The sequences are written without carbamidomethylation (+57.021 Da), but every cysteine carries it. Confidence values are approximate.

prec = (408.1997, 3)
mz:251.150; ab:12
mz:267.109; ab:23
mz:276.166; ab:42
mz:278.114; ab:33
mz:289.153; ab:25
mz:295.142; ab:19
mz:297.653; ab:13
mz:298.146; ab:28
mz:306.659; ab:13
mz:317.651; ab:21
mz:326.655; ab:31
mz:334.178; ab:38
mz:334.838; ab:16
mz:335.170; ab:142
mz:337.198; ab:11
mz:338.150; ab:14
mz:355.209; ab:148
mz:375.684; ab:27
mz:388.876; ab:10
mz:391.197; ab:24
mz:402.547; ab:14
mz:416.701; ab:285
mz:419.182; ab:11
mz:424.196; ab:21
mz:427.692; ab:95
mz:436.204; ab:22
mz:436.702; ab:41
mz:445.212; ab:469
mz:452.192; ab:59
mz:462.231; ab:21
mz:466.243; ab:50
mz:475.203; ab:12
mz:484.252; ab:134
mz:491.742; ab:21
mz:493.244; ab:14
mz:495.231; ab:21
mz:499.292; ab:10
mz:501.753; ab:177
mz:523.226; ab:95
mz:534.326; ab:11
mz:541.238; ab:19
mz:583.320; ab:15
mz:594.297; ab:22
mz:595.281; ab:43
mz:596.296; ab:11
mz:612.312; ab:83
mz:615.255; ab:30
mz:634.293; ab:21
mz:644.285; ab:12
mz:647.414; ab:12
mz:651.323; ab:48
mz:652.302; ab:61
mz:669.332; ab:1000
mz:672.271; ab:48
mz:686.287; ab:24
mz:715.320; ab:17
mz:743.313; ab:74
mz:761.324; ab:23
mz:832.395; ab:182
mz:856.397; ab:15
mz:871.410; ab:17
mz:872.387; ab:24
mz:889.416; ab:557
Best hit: GYIGYGQEHAK
Estimated confidence: almost certain
Mods: none
Elemental formula: C55H79N15O17
Monoisotopic mass: 1221.5778 Da
Precursor mass error: -0.5 ppm
Cleavages seen: 7 of 10
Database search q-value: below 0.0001
Organism: Myxococcus xanthus
Neutral mass: 1221.577 Da
Annotation:
mz,ion
267.11,EH internal
278.11,GYG internal
297.65,y(5)-H2O++
298.15,y(5)-NH3++
306.66,y(5)++
326.66,y(6)-NH3++
334.18,b(3)
334.84,y(9)+++
335.17,y(6)++
337.20,y(3)-H2O
355.21,y(3)
391.20,b(4)
416.70,y(7)++
436.20,y(8)-H2O++
436.70,y(8)-NH3++
445.21,y(8)++
452.19,GQEH internal
466.24,y(4)-H2O
484.25,y(4)
493.24,y(9)-NH3++
501.75,y(9)++
594.30,y(5)-H2O
595.28,y(5)-NH3
612.31,y(5)
651.32,y(6)-H2O
652.30,y(6)-NH3
669.33,y(6)
832.40,y(7)
871.41,y(8)-H2O
872.39,y(8)-NH3
889.42,y(8)

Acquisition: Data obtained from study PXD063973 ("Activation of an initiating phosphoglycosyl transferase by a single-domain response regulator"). This sample is of Myxococcus xanthus DK 1622 origin. Sample details: strain: DK1622 background; material: cells. Cleaved with trypsin. How were the spectra acquired? On Orbitrap Exploris 480, using HCD.